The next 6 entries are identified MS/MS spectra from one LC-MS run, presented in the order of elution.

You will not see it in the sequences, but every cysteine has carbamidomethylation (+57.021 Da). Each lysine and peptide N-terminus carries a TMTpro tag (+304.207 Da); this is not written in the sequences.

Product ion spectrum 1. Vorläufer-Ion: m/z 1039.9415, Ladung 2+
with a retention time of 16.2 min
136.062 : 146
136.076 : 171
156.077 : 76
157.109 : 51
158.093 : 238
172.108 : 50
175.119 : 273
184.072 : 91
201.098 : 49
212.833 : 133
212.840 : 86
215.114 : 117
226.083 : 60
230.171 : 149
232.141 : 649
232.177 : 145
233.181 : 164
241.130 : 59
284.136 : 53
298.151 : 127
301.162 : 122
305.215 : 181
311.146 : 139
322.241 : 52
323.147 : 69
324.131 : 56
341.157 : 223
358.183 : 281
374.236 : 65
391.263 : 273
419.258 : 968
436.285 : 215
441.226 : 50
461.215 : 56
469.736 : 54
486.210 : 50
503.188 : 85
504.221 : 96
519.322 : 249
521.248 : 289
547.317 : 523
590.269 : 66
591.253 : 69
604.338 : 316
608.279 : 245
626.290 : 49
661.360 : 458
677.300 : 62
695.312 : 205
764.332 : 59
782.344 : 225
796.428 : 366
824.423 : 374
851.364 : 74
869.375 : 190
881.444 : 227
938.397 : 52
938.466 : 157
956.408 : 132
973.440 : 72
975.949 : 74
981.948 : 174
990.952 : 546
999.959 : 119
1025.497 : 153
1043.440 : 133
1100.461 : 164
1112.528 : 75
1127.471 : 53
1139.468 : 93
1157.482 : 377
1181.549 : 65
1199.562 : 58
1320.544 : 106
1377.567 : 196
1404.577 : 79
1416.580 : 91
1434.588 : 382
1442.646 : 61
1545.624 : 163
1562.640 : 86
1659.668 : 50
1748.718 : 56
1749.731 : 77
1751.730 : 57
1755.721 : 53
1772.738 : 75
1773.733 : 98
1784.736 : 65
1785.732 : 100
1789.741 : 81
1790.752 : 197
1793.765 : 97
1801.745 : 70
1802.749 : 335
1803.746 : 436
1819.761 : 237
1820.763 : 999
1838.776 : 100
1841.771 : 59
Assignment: NQGGYGGSSSSSSYGS[Phospho]GR
Confidence in the match: almost certain, 99%
Mods: phosphorylation on S16 | Order taken from the database: S11-S16
Peak identities: 175.12: y1 +R, 232.14: y2 +G, 419.26: b1 +N, 547.32: b2 +Q, 604.34: b3 +G, 661.36: b4 +G, 824.42: b5 +Y, 881.44: b6 +G, 938.47: b7 +G, 1025.50: b8 +S, 1112.53: b9 +S, 1199.56: b10 +S, 157.11: y1-H2O, 158.09: y1-NH3, 215.11: y2-NH3, 301.16: y3-H3PO4, 358.18: y4-H3PO4, 521.25: y5-H3PO4, 608.28: y6-H3PO4, 695.31: y7-H3PO4, 782.34: y8-H3PO4, 869.38: y9-H3PO4, 956.41: y10-H3PO4, 1043.44: y11-H3PO4, 1100.46: y12-H3PO4, 1157.48: y13-H3PO4, 1320.54: y14-H3PO4, 1377.57: y15-H3PO4, 1434.59: y16-H3PO4, 1562.64: y17-H3PO4, 1181.55: b10-H2O, 1442.65: b13-H2O, 391.26: a1, 519.32: a2, 796.43: a5, 990.95: precursor-H3PO4^2+, 136.08: immonium Y, 305.22: tag ion

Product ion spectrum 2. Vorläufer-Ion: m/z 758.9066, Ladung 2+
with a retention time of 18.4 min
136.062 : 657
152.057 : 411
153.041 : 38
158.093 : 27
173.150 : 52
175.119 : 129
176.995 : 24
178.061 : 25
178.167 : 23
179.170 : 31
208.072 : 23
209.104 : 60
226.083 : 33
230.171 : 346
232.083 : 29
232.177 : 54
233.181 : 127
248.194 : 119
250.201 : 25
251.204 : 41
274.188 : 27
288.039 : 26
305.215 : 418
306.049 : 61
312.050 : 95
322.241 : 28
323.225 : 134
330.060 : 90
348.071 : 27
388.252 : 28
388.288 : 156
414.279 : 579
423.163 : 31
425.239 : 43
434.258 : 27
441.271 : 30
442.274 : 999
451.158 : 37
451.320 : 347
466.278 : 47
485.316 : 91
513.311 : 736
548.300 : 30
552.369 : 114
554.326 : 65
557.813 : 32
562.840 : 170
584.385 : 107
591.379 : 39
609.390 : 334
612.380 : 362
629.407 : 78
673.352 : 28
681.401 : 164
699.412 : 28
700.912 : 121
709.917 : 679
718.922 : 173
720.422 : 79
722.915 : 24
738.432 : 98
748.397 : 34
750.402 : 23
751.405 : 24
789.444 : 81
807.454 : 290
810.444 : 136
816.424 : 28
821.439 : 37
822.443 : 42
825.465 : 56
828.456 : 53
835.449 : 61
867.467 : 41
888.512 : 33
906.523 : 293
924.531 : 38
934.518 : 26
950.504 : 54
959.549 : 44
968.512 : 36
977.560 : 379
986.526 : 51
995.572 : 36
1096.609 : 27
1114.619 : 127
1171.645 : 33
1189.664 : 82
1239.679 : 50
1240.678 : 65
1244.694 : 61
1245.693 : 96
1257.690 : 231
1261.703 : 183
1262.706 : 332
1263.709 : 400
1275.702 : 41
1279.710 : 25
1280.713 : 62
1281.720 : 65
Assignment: HAVS[Phospho]EGTK
Confidence in the match: almost certain, 99%
Mods: phosphorylation on S4 | Order taken from the database: none
Peak identities: 451.32: y1 +K, 552.37: y2 +T, 609.39: y3 +G, 738.43: y4 +E, 442.27: b1 +H, 513.31: b2 +A, 612.38: b3 +V, 591.38: y3-H2O, 720.42: y4-H2O, 807.45: y5-H3PO4, 906.52: y6-H3PO4, 977.56: y7-H3PO4, 681.40: b4-H3PO4, 810.44: b5-H3PO4, 867.47: b6-H3PO4, 968.51: b7-H3PO4, 414.28: a1, 485.32: a2, 584.39: a3, 709.92: precursor-H3PO4^2+, 305.22: tag ion

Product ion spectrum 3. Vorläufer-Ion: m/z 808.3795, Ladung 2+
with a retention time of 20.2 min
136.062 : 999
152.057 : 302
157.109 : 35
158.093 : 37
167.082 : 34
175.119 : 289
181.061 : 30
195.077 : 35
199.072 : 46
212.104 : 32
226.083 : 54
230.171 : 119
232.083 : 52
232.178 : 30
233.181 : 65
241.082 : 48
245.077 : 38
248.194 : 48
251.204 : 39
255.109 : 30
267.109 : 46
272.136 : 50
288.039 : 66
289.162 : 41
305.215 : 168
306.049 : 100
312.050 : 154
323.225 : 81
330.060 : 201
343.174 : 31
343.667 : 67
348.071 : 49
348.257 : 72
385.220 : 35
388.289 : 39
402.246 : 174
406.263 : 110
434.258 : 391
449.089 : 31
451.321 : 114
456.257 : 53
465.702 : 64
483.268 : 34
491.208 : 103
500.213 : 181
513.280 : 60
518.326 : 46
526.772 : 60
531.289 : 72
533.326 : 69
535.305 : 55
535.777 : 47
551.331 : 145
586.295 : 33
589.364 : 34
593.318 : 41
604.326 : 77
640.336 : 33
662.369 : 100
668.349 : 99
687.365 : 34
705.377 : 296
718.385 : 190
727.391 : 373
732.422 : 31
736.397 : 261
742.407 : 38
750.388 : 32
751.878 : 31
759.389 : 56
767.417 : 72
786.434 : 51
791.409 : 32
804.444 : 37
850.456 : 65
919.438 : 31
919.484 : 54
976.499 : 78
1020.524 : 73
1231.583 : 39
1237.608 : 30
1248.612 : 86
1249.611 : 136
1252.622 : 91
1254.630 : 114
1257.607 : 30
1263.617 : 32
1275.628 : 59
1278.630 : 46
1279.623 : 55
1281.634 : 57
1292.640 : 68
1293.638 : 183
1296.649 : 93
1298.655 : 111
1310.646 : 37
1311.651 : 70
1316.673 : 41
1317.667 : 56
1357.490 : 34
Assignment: ETS[Phospho]M[Oxidation]VHELNR
Confidence in the match: almost certain, 98%
Mods: phosphorylation on S3 and oxidation on M4 | Order taken from the database: S3-M4
Peak identities: 175.12: y1 +R, 289.16: y2 +N, 402.25: y3 +L, 531.29: y4 +E, 668.35: y5 +H, 767.42: y6 +V, 434.26: b1 +E, 535.31: b2 +T, 157.11: y1-H2O, 158.09: y1-NH3, 272.14: y2-NH3, 385.22: y3-NH3, 513.28: y4-H2O, 750.39: y6-NH3, 850.46: y7-CH4SO, 604.33: b3-H3PO4, 406.26: a1, 759.39: precursor-H3PO4^2+, 305.22: tag ion

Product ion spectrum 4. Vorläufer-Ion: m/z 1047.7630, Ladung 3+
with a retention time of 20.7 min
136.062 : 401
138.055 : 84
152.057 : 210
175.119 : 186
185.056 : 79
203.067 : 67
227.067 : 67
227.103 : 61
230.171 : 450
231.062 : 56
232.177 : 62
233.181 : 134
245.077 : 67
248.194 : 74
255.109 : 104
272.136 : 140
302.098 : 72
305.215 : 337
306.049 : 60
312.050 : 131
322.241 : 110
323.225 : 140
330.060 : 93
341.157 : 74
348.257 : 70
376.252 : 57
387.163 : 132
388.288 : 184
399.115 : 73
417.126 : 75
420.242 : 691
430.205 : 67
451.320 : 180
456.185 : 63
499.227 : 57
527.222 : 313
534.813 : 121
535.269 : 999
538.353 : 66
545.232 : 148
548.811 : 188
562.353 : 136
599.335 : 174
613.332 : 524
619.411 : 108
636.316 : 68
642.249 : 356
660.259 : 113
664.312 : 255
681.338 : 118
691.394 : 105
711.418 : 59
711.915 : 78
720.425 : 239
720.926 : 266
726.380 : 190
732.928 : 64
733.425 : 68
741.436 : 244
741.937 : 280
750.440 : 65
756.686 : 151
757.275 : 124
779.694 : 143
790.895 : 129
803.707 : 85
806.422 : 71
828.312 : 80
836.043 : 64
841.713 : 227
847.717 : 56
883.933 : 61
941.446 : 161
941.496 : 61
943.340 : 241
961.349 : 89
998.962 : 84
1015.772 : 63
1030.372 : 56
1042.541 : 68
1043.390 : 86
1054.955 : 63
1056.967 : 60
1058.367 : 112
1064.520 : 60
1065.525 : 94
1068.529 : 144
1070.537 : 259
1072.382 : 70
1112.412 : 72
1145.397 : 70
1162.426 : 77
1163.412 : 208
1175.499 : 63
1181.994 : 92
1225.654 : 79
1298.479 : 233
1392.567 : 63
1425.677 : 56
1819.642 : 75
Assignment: DDEKEPEEGEDDRDS[Phospho]ANGEDDS
Confidence in the match: highly likely, 85%
Mods: phosphorylation on S15 | Order taken from the database: P6-E7, G9-E10, R13-S22
Peak identities: 420.24: b1 +D, 535.27: b2 +D, 664.31: b3 +E, 548.81: b4^2+ +K, 1225.65: b5 +E, 613.33: b5^2+, 726.38: b7^2+ +PE, 790.90: b8^2+ +E, 883.93: b10^2+ +GE, 941.45: b11^2+ +D, 998.96: b12^2+ +D, 203.07: y2-H2O, 1162.43: y11-H3PO4, 636.32: a3, 302.10: internal GED, 387.16: internal DDR, 417.13: internal GEDD, 691.39: internal EKE, 806.42: internal DEKE, 305.22: tag ion

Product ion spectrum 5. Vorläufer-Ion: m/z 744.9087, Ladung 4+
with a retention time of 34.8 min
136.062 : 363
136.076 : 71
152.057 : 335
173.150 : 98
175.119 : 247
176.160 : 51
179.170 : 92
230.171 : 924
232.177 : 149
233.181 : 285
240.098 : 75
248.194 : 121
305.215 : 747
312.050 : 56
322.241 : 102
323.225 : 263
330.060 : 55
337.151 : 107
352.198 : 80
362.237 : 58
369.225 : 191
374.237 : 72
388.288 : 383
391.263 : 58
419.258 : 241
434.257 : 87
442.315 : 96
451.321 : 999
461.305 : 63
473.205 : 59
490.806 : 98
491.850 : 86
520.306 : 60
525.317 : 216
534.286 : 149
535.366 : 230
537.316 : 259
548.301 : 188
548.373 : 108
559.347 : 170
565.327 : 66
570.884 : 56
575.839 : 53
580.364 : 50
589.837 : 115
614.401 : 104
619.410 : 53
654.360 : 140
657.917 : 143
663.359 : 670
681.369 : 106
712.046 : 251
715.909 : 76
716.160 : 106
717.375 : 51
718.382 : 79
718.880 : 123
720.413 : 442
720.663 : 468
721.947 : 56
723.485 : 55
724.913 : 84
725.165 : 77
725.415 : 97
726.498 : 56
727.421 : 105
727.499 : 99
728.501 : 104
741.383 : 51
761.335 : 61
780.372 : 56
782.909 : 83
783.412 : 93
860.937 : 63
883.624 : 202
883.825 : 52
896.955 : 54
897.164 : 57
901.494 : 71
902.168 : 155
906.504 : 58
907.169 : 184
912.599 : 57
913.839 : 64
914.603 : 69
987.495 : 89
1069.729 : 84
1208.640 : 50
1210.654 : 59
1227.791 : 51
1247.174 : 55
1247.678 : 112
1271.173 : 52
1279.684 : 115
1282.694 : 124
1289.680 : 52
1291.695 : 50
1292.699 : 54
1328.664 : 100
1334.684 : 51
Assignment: NEKS[Phospho]EEEQSSASVKK
Confidence in the match: almost certain, 99%
Mods: phosphorylation on S4 | Order taken from the database: S4-E7
Peak identities: 451.32: y1 +K, 883.62: y2 +K, 442.32: y2^2+, 491.85: y3^2+ +V, 1069.73: y4 +S, 535.37: y4^2+, 570.88: y5^2+ +A, 1227.79: y6 +S, 614.40: y6^2+, 657.92: y7^2+ +S, 721.95: y8^2+ +Q, 1279.68: y14^2+, 419.26: b1 +N, 548.30: b2 +E, 490.81: b3^2+ +K, 906.50: y11-H2O^2+, 1271.17: y14-NH3^2+, 525.32: b4-H3PO4^2+, 589.84: b5-H3PO4^2+, 654.36: b6-H3PO4^2+, 718.88: b7-H3PO4^2+, 782.91: b8-H3PO4^2+, 391.26: a1, 520.31: a2, 720.41: precursor-H3PO4^4+, 619.41: internal SVK, 305.22: tag ion, 720.66: precursor-H3PO4^4+ M+1, 783.41: b8-H3PO4^2+ M+1

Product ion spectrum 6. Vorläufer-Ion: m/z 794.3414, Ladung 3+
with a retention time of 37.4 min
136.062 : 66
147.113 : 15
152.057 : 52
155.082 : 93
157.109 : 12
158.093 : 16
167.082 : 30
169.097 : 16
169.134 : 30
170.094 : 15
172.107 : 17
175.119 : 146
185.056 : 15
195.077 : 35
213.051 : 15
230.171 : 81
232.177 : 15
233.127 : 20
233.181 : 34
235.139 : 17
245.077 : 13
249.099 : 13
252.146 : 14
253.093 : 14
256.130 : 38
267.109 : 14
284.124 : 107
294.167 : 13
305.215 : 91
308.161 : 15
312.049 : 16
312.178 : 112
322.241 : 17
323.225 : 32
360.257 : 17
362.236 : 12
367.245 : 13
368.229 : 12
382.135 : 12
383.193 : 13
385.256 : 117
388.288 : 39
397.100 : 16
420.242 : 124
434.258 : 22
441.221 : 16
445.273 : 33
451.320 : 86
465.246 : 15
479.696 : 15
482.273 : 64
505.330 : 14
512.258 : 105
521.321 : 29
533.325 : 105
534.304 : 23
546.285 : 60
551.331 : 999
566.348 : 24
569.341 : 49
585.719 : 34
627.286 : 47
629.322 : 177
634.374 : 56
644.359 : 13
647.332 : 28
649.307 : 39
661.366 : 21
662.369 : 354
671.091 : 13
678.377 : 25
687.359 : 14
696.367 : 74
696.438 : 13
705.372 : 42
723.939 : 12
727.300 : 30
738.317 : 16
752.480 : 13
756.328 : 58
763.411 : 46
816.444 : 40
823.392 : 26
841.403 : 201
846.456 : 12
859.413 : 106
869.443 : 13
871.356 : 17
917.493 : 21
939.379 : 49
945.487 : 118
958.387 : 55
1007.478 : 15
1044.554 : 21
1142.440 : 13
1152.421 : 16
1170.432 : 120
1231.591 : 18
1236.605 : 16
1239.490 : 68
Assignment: DLEPGEVPS[Phospho]DSDEDAEHR
Confidence in the match: almost certain, 99%
Mods: phosphorylation on S9 | Order taken from the database: P4-G5, P8-D10
Peak identities: 175.12: y1 +R, 312.18: y2 +H, 441.22: y3 +E, 512.26: y4 +A, 627.29: y5 +D, 756.33: y6 +E, 871.36: y7 +D, 958.39: y8 +S, 479.70: y8^2+, 420.24: b1 +D, 533.33: b2 +L, 662.37: b3 +E, 816.44: b5 +PG, 945.49: b6 +E, 1044.55: b7 +V, 157.11: y1-H2O, 158.09: y1-NH3, 294.17: y2-H2O, 738.32: y6-H2O, 1142.44: y10-H3PO4, 1239.49: y11-H3PO4, 644.36: b3-H2O, 505.33: a2, 634.37: a3, 917.49: a6, 284.12: internal EPG, 383.19: internal PGEV, 305.22: tag ion

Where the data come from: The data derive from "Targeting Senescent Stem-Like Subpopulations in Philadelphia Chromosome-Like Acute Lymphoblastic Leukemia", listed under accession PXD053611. Species sampled: Mus musculus. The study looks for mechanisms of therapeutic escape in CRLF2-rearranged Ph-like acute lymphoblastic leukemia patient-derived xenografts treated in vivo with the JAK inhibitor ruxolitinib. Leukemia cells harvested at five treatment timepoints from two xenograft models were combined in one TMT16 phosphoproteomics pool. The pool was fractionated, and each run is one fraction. The protease here was trypsin. The mass spectrometer used was Q Exactive HF, with HCD as the fragmentation method.